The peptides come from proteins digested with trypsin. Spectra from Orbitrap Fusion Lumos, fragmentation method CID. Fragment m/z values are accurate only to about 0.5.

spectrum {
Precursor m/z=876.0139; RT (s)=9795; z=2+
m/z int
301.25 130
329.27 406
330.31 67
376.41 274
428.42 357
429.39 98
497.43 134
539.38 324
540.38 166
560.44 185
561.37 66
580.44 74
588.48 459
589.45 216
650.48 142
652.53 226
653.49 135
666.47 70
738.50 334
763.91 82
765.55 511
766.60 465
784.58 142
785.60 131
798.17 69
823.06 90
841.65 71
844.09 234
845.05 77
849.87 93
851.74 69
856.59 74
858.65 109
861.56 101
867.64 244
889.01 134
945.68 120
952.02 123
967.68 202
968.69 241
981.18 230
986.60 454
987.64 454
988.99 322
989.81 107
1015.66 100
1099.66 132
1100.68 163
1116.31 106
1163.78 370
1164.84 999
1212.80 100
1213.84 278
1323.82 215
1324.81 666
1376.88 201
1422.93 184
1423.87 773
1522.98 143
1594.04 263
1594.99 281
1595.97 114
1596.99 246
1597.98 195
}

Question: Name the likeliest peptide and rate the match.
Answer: [TMT6plex]-VVC[Carbamidomethyl]PVSDILYK[TMT6plex]
Estimated confidence: high, 99%

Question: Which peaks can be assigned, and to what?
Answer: a1 at 301.25 | b1 at 329.27 | y1 at 376.41 | b2 at 428.42 | b2 iso1 at 429.39 | y2 at 539.38 | a3 at 560.44 | b3 at 588.48 | b3 iso1 at 589.45 | y3 at 652.53 | y4 at 765.55 | b5 at 784.58 | y6 at 967.68 | b7 at 986.60 | b8 at 1099.66 | y8 at 1163.78 | b9 at 1212.80 | y9 at 1323.82 | y10 at 1422.93

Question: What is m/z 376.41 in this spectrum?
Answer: What appears at m/z 376.41 is y1, namely the last residue (K), charge 1+.

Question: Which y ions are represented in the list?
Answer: y1, y2, y3, y4, y6, y8, y9 and y10.